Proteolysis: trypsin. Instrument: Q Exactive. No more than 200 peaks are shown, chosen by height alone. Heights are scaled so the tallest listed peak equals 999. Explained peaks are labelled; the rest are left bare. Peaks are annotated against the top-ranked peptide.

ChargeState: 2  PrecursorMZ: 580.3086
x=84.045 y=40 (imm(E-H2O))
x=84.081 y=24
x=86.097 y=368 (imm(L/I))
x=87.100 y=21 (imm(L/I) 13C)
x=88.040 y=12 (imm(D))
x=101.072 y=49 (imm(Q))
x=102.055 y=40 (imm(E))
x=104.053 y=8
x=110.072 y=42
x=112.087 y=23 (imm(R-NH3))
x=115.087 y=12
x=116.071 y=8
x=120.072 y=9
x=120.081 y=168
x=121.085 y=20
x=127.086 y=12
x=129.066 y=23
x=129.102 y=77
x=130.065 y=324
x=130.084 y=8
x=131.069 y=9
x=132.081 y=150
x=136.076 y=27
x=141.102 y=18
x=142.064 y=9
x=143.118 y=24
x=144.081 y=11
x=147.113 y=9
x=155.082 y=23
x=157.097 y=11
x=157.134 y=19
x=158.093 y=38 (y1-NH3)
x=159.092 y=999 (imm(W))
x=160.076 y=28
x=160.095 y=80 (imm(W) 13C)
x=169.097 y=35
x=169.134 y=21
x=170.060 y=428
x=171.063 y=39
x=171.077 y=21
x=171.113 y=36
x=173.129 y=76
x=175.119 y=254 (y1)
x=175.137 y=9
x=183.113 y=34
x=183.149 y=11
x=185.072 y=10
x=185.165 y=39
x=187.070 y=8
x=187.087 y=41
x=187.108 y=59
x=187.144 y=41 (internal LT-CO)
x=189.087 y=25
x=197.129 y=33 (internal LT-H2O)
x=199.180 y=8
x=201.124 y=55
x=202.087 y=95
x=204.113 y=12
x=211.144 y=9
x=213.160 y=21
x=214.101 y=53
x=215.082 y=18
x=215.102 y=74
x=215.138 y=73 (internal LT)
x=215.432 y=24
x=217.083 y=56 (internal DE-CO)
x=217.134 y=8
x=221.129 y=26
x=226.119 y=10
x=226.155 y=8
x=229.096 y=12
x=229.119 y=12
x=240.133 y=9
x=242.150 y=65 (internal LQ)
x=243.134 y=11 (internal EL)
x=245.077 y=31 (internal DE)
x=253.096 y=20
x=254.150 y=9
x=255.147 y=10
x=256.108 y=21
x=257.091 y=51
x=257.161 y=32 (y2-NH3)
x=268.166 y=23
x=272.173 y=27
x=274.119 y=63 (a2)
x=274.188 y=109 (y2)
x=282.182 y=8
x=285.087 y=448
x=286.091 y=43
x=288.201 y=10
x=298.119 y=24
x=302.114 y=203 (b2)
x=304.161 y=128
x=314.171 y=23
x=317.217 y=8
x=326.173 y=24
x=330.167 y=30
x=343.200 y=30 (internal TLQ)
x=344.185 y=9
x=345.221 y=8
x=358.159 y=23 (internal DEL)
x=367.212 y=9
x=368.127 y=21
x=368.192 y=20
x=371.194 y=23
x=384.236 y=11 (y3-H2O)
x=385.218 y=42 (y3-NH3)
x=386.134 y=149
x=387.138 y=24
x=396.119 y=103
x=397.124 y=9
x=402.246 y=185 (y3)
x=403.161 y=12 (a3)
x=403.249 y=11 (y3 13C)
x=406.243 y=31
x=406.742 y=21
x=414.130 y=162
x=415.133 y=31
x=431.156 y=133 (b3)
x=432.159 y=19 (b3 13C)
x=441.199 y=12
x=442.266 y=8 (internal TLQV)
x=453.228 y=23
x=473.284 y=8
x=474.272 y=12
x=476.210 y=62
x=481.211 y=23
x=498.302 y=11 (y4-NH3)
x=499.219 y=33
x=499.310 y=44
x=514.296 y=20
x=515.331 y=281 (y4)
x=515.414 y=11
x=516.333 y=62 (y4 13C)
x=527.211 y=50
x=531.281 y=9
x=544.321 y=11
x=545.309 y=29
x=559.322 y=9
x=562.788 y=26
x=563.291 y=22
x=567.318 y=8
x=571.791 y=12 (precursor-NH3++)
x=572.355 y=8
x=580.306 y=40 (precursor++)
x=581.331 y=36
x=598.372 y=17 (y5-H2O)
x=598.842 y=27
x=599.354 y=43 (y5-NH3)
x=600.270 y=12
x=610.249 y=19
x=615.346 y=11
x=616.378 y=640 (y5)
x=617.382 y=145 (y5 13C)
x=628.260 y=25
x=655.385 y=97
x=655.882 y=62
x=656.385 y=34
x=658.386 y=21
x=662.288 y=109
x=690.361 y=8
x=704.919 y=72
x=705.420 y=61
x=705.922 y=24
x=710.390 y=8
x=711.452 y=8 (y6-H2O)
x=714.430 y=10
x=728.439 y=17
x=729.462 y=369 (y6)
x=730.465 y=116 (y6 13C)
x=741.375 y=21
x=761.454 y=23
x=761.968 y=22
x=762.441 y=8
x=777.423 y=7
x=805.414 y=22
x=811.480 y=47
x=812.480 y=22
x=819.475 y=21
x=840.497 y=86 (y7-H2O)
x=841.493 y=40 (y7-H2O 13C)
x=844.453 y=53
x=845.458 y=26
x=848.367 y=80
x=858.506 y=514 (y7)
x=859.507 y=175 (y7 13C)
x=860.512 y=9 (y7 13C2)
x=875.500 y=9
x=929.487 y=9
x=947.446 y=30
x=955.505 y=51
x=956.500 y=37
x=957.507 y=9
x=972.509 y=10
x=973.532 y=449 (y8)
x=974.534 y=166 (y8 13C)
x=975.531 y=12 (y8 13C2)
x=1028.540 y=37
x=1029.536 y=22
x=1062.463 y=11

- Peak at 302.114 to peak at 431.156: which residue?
  Difference 129.042, in line with glutamate (E) (residue mass 129.043).

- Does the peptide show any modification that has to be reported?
  The answer is no.

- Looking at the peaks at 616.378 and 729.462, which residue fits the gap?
  gap=113.084; residue=leucine or isoleucine (L/I); residue mass=113.084

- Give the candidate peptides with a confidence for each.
  WDELTLQVR
ID confidence: 99%
Lower-ranked matches: none
Looks chimeric with: VDVWWGDER (2+, m/z 581.27): b2 215.10, y2 304.16, b3 314.17, y4 476.21, y5 662.29, y6 848.37, y8 1062.46